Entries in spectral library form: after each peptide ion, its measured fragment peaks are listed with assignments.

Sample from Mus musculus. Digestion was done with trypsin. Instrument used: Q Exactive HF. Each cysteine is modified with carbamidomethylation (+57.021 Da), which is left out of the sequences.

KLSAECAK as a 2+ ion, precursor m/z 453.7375
110.072:13
129.102:57 y1-H2O
130.086:7 y1-NH3
133.043:6 imm. C(cam)
136.076:100
147.113:10 y1
159.076:4
175.119:8
197.165:8
209.104:8
218.150:6 y2
224.176:6 b2-H2O
225.098:4
248.160:3
249.159:42
276.109:3
288.119:5 SAE internal
290.080:4
294.118:5
312.130:22
319.197:7
355.172:4
378.180:19 y3
383.167:18
456.259:6
466.205:4
484.216:5
489.212:3 y4-H2O
496.256:5
507.218:7 y4
543.285:4
578.256:6 y5
612.306:8
630.321:28
647.302:4
665.293:29 y6
725.395:4
743.401:9
778.376:16 y7
906.478:4
Estimated confidence: 99%

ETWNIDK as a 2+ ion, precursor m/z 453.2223
129.102:44 y1-H2O
130.065:17
130.086:23 y1-NH3
140.071:30
147.113:34 y1
159.092:100 imm. W
170.060:18
175.119:16
185.092:20
187.087:14
200.140:18
201.124:5
203.103:6 a2
213.087:7 b2-H2O
226.119:26
244.129:9 y2-H2O
245.114:6 y2-NH3
255.145:6
262.140:54 y2
284.102:20
301.130:24 WN internal
342.204:4
353.160:4
361.199:8
375.224:19 y3
381.157:7
472.241:12 y4-NH3
489.267:30 y4
501.277:7
512.214:5
533.309:5
534.308:8
587.377:4
600.347:11
629.327:5
633.372:5
658.320:7 y5-NH3
675.339:11 y5
803.453:5
826.372:4
Estimated confidence: 99%

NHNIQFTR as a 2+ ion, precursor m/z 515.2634
110.072:56 imm. H
129.102:9
136.076:34
147.113:10
158.092:11 y1-NH3
165.077:9
166.061:10
175.119:34 y1
179.093:8
190.061:9
200.139:10
207.088:21
217.072:10
218.056:7
224.114:11 a2
234.099:16 b2-H2O
235.083:100 b2-NH3
252.109:67 b2
259.140:8 y2-NH3
276.166:9 y2
331.114:6
332.099:7
349.126:20 b3-NH3
356.191:10 NIQ internal
366.152:7 b3
406.209:7 y3-NH3
423.237:21 y3
458.244:7 y7++
491.265:7
534.268:9 y4-NH3
551.298:30 y4
561.276:6
664.378:47 y5
674.364:8
707.338:7
761.394:19 y6-NH3
778.420:96 y6
788.403:11
977.461:14
995.477:13
Estimated confidence: 99%

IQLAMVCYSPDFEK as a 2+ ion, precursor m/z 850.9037
120.081:10 imm. F
129.102:7 y1-H2O
131.118:24
136.076:11 imm. Y
147.113:8 y1
185.128:9 LA internal
197.129:6
203.085:6 AM internal
208.097:9
213.087:22 PD internal
214.155:10 a2
225.123:22 b2-NH3
242.150:100 b2
258.145:8 y2-H2O
260.107:7 VC internal
276.156:7 y2
296.106:7 CY-CO internal
300.117:6 SPD internal
313.187:18 QLA internal
316.169:9 LAM internal
324.100:7 CY internal
351.203:7
355.234:26 b3
360.156:14 PDF internal
391.149:7 MVC internal
393.122:6 CYS-H2O internal
411.132:11 CYS internal
423.223:22 y3
461.204:9
489.198:18 PDFE internal
538.252:6 y4
576.229:6
617.293:6 y5-H2O
635.303:64 y5
722.335:23 y6
885.398:10 y7
1045.432:16 y8
1144.499:9 y9
1275.534:6 y10
1346.581:6 y11
Estimated confidence: 99%